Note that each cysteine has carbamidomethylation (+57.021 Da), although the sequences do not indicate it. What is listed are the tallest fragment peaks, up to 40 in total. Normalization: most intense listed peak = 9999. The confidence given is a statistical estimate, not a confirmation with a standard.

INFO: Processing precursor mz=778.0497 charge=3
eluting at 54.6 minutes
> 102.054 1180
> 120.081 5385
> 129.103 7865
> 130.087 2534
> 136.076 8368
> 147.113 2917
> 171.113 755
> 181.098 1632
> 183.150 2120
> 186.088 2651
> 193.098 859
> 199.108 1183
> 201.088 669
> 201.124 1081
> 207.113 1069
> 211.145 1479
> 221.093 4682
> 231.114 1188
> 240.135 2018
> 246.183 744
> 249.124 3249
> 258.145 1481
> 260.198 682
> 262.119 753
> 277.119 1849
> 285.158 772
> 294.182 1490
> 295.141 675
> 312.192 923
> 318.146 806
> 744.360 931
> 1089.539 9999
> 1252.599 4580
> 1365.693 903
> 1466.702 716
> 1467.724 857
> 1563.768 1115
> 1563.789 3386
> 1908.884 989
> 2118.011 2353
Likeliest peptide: YGVTSFNPTLYPSERDNMLK - 0.90
Modifications: none
Molecular formula: C104H158N26O33S
Source protein: N-acetylglucosamine-6-phosphate deacetylase (nagA, A0A0B7H168)
Protein positions: 94-113
Neutral mass: 2331.127 Da
Order taken from the database: Y1-G2, V3-N7, P8-T9, P12-M18
Peak assignments: imm E at 102.05; imm F at 120.08; y1-H2O at 129.10; y1-NH3 at 130.09; imm Y at 136.08; y1 at 147.11; int PT-CO at 171.11; int PT-H2O at 181.10; a2 at 193.10; int PT at 199.11; int VT at 201.12; b2 at 221.09; int GVT-H2O at 240.14; int GVT at 258.15; y2 at 260.20; int FN at 262.12; int PTL-H2O at 294.18; int PTL at 312.19; y9 at 1089.54; y10 at 1252.60; y11 at 1365.69; y13 at 1563.79

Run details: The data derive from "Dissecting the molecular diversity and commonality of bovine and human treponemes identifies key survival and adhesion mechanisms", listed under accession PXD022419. Sample details: material: cell pellet. The digest was prepared with trypsin. The peptides were measured on Q Exactive.